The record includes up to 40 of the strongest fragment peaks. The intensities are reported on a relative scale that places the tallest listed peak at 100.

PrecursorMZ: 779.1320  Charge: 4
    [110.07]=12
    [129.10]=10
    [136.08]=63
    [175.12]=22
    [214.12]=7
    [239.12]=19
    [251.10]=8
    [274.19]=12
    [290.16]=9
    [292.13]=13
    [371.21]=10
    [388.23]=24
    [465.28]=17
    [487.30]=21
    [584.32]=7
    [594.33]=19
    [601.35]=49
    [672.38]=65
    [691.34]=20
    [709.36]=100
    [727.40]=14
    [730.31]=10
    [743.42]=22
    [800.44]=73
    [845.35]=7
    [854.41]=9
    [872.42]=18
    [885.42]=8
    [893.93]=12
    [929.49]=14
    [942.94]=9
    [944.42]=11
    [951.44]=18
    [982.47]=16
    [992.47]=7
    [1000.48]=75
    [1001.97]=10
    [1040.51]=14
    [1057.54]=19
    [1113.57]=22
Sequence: HTLLEDYQIVDNSQREN[Deamidated]QEGAANVNVR
Estimated probability: 40%
Alternatives: HTLLEDYQIVDN[Deamidated]SQRENQEGAANVNVR (35%); HTLLEDYQIVDNSQ[Deamidated]RENQEGAANVNVR (20%)
Same sequence; the site is what is uncertain.
From protein: Spartin (SPART, Q8N0X7)
Species: Homo sapiens
Observed mass: 3112.499 Da
Fragment ions (top candidate): 110.07: Imm-H; 136.08: Imm-Y; 175.12: y1; 214.12: int(NV); 239.12: b2; 274.19: y2; 292.13: int(YQ); 371.21: y3-NH3; 388.23: y3; 465.28: b4; 487.30: y4; 584.32: y5-NH3; 594.33: b5; 601.35: y5; 672.38: y6; 691.34: b6-H2O; 709.36: b6; 743.42: y7; 800.44: y8; 854.41: b7-H2O; 872.42: b7; 885.42: y16-NH3²⁺; 893.93: y16²⁺; 929.49: y9; 942.94: y17-NH3²⁺; 951.44: y17²⁺; 982.47: b8-H2O; 992.47: y18-NH3²⁺; 1000.48: b8; 1040.51: y10-NH3; 1057.54: y10; 1113.57: b9

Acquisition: Sample source (organism): Homo sapiens. Ions fragmented via HCD.